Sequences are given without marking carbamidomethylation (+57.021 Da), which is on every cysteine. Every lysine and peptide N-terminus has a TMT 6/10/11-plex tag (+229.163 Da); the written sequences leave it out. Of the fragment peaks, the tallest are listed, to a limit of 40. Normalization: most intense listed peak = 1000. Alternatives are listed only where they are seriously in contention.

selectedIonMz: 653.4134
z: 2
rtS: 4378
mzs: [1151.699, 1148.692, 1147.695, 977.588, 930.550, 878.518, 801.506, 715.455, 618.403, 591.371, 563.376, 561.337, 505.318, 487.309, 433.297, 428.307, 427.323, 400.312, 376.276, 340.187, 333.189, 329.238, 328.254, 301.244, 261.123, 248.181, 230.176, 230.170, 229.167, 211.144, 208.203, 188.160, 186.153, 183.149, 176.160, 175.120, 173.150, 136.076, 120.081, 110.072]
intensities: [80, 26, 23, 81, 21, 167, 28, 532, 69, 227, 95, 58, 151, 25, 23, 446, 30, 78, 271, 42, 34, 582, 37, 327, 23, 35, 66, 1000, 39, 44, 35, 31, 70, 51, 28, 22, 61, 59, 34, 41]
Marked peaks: 136.076: Y immonium, 183.149: internal-PL-CO, 211.144: internal-PL, 230.170: whole tag, 261.123: internal-YP, 301.244: a1, 329.238: b1, 340.187: internal-PLE, 376.276: y1, 400.312: a2, 428.307: b2, 487.309: y2-H2O, 505.318: y2, 563.376: a3, 591.371: b3, 618.403: y3, 715.455: y4, 801.506: b5, 878.518: y5, 930.550: b6, 977.588: y6
Sequence: VVYPLEK
Estimated confidence: almost certain, 99%
Chemical formula: C57[13C]8H106N10[15N]2O15 | Calculated mass: 1304.8110 Da | Mass error: +1.0 ppm | Explained intensity: 85% | From protein: H/ACA ribonucleoprotein complex subunit DKC1 (DKC1, O60832) | Residues: 285-291 | Species: Homo sapiens

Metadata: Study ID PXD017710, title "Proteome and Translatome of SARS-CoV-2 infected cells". The material is from Homo sapiens. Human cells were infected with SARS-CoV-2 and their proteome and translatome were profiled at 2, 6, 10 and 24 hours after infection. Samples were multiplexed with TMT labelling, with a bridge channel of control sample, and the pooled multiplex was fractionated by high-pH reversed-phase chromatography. Sample conditions: run type: fraction series; material: cells; fraction: 5. Cleavage enzyme: trypsin. How were the spectra acquired? On Q Exactive HF, using HCD.